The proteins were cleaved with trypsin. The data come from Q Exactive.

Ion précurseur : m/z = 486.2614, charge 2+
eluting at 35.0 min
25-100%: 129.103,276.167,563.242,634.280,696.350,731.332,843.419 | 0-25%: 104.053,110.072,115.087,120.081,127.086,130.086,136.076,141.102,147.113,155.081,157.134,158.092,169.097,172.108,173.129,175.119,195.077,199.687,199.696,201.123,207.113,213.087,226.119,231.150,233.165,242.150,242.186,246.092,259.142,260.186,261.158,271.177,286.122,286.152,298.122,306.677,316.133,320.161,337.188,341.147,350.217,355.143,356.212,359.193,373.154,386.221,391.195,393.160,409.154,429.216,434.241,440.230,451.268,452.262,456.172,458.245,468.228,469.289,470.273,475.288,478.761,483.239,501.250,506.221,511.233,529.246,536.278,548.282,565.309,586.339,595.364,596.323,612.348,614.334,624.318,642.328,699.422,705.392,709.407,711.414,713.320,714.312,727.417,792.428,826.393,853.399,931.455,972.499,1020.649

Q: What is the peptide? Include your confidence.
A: KFMNYLR
Confidence: very strong

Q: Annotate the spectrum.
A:
ion	m/z
M immonium	104.053
F immonium	120.081
Y immonium	136.076
y1-NH3	158.092
y1	175.119
b2-NH3	259.142
y2-NH3	271.177
b2	276.167
int FMN	393.160
int MNY	409.154
y3-NH3	434.241
y3	451.268
y4-NH3	548.282
y4	565.309
y5	696.350
y6-NH3	826.393
y6	843.419
Looks chimeric with: IKGPMSLPAGDDTR, charge 3, m/z 486.59; its peaks: b2 242.186, y3 391.195, y4 506.221, y5 563.242, b6 614.334, y6 634.280, b7 727.417, y7 731.332, y9 931.455